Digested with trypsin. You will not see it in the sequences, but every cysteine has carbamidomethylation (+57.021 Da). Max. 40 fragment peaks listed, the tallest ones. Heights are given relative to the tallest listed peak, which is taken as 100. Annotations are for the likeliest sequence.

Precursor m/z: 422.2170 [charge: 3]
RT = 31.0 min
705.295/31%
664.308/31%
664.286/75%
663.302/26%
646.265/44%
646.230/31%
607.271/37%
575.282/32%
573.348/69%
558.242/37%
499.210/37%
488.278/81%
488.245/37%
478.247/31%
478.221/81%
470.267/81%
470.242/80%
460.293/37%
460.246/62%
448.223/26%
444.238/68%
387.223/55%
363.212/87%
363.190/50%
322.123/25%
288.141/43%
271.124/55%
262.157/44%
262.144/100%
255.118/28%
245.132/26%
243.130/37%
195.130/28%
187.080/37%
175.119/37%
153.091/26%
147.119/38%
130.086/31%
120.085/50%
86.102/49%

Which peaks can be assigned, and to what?
175.119 = y1 +R; 478.221 = y4 +DTS; 607.271 = y5 +E; 664.286 = y6 +G; 387.223 = b3 +RMV; 271.124 = b2-NH3

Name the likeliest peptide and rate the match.
  RMVTLGEDTSR (prob. 0.99)

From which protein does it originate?
Glutathionylspermidine synthase preATP-grasp family protein (EC574_00215, A0A083YCV7, Helicobacter pylori), residues 158 to 168 (not unique: other genes encoding it, 34).

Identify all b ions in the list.
b3.